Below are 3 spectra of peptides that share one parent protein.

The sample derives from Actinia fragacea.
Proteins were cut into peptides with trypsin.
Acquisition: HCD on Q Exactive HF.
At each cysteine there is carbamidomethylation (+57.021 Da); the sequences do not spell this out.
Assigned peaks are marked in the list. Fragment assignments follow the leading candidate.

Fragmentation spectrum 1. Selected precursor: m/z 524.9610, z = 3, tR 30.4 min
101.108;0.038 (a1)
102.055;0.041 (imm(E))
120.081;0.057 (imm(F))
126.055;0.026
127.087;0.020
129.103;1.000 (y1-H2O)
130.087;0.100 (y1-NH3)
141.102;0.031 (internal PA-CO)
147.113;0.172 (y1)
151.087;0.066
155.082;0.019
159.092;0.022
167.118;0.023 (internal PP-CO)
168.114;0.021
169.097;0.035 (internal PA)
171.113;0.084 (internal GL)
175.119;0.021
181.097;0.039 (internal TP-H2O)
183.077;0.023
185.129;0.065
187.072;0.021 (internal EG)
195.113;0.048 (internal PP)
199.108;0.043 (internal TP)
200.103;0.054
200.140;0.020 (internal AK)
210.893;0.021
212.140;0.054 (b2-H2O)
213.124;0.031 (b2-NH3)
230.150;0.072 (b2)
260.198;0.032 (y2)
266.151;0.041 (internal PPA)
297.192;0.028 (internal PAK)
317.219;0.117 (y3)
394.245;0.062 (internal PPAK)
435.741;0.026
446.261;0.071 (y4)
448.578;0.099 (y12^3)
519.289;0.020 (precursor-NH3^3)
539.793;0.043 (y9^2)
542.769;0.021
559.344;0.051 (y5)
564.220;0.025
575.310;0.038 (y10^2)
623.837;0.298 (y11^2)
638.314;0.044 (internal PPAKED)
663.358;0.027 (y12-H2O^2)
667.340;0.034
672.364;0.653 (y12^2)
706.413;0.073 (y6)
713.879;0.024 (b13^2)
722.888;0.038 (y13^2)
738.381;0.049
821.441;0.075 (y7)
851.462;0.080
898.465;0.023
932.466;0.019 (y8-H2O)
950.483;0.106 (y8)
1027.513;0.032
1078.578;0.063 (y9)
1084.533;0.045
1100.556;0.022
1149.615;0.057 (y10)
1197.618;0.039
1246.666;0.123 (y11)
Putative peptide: KTPPAKEDFLEGLK [firm]

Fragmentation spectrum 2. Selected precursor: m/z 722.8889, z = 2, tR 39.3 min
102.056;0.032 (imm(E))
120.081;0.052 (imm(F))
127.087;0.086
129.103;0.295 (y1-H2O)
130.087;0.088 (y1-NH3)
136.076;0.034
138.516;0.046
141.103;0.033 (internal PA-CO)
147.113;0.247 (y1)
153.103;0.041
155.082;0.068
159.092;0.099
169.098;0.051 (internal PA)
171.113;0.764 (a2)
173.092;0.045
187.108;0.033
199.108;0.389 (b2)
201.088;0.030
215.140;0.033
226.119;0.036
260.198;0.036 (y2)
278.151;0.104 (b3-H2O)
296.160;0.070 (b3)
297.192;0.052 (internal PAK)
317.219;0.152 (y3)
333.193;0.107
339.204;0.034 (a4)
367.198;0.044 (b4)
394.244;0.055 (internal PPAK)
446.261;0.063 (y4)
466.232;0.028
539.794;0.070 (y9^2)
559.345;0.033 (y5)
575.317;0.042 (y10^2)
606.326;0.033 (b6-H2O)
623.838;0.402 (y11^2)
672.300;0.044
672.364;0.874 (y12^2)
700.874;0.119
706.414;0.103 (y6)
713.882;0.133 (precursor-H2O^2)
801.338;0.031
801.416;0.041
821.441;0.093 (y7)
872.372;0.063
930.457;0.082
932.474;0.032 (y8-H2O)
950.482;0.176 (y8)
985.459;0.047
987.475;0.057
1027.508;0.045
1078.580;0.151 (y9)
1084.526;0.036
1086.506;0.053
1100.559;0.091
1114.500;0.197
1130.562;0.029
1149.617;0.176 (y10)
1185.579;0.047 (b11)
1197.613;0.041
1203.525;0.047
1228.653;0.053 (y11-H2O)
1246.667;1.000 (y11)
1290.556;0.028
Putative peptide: TPPAKEDFLEGLK [firm]
Likely co-fragmented peptide: DRVDADEALEWK (2+), giving 333.19 y2 | 672.30 b6 | 801.34 b7 | 872.37 b8 | 985.46 b9 | 1114.50 b10

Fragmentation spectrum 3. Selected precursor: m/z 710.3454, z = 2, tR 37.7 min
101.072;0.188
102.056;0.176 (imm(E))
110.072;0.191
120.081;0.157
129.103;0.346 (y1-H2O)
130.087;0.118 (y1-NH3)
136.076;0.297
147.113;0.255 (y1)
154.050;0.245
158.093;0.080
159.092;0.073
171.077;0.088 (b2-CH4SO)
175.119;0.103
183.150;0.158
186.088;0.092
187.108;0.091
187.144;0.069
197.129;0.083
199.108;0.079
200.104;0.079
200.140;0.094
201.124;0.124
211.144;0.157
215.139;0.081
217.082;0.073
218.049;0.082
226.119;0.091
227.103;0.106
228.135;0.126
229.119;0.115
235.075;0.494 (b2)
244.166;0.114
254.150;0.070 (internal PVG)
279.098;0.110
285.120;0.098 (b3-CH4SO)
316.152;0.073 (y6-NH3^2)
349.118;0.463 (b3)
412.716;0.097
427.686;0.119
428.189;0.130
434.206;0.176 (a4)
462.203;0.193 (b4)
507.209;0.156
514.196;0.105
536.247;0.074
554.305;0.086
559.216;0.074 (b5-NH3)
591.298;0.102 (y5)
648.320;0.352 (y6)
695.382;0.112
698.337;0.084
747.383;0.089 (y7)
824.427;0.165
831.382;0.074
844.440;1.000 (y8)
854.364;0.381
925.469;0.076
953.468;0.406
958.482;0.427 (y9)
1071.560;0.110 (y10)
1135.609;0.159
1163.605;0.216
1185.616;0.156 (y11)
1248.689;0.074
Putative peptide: SM[Oxidation]NLNPVGSDLEK [firm]

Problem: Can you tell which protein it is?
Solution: Myosin-2 essential light chain-like (LOC116306524, A0A6P8J4P7, Actinia tenebrosa).

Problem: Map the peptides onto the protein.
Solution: SMNLNPVGSDLEK (38-50), KTPPAKEDFLEGLK (76-89), TPPAKEDFLEGLK (77-89).

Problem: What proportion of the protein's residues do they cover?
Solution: Residues covered: 27; residues in the protein: 148; coverage: 18%.